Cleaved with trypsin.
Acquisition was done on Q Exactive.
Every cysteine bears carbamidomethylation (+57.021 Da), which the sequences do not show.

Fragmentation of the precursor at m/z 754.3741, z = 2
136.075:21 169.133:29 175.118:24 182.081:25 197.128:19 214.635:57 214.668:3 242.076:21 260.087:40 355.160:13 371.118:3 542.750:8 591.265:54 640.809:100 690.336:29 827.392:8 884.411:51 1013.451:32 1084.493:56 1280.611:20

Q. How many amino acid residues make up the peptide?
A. The peptide is 15 residues long.

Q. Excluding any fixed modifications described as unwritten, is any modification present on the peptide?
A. No, none to report.

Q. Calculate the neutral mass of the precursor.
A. Neutral mass = 2 × (m/z − 1.00728) = 1506.734 Da.

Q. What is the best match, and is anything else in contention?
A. GGLPVAEGHVGACQR (almost certain, 99%)

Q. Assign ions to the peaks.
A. 169.133 is internal PV-CO | 175.118 is y(1) | 197.128 is internal PV | 542.750 is y(10)^2 | 591.265 is y(5) | 640.809 is y(12)^2 | 690.336 is y(6) | 827.392 is y(7) | 884.411 is y(8) | 1013.451 is y(9) | 1084.493 is y(10) | 1280.611 is y(12)